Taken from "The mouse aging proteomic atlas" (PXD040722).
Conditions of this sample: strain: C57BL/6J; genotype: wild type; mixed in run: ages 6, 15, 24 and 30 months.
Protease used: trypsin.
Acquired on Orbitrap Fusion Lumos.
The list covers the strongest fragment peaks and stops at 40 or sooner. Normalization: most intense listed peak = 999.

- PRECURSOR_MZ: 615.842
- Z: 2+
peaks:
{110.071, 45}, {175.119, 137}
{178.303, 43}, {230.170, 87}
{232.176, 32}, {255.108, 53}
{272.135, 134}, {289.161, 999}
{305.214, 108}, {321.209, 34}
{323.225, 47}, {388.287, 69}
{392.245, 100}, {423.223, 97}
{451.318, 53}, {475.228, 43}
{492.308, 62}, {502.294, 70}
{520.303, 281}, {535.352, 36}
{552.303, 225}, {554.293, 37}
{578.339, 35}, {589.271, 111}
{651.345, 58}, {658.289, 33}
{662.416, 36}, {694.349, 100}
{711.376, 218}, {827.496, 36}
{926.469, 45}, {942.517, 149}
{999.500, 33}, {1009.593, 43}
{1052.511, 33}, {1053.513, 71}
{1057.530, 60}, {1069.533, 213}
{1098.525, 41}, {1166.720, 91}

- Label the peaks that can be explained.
  y1 +R 175.119, y2 +N 289.161, y6 711.376, b1 +(+304.21)-S 392.245, b2 +Q 520.303, b5 +PPL 827.496, b6 +D 942.517, y2-NH3 272.135, y6-NH3 694.349, b2-H2O 502.294, a2 492.308, int PPLD 423.223, tag ion 305.214

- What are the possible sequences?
  (+304.21)-SQPPLDNR [99%]

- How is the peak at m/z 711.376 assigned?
  m/z 711.376 is identified as y6, representing the last 6 residues (PPLDNR), charge 1+.

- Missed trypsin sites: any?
  It has none.